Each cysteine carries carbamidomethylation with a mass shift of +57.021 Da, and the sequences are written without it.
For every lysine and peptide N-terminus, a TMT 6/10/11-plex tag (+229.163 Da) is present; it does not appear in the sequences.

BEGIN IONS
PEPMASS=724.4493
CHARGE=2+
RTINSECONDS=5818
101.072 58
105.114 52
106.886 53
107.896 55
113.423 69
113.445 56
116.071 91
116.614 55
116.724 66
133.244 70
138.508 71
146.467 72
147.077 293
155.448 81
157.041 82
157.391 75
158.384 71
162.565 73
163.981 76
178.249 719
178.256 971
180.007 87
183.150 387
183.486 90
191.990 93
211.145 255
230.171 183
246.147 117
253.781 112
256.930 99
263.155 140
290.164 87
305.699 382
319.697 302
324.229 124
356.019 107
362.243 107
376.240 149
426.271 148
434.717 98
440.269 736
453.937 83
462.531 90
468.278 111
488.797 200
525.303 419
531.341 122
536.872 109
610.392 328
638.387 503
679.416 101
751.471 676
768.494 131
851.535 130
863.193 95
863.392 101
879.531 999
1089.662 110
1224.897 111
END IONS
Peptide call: THGLLQPILVQ
Probability correct: 99%
Molecular formula: C64[13C]4H115N16[15N]O17; Error: +5.5 ppm; Backbone bonds with an ion: 9 of 10; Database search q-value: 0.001; Neutral mass: 1446.884 Da; Stretches of unproven order: T1-H2
Identified fragments: 101.072 Imm-Q, 147.077 y1, 230.171 intact tag, 246.147 y2, 324.229 internal PIL, 376.240 b5²⁺, 440.269 b6²⁺, 468.278 b2, 488.797 b7²⁺, 525.303 b3, 610.392 a4, 638.387 b4, 751.471 b5, 851.535 a6, 879.531 b6, 1089.662 b8

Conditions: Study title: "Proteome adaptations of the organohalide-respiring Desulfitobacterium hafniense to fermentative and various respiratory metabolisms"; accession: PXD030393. Species sampled: Desulfitobacterium hafniense DCB-2. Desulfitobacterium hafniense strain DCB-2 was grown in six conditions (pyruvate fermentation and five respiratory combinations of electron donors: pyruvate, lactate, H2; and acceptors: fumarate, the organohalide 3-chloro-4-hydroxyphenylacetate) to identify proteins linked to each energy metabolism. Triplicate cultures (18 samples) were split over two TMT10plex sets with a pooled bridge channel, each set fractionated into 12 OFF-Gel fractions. Recorded for this sample: strain: DCB-2; material: cells; extract: OFF-Gel peptide fraction; fraction: 09. The digest was prepared with trypsin. Note that the data were acquired on Orbitrap Fusion Lumos with HCD fragmentation.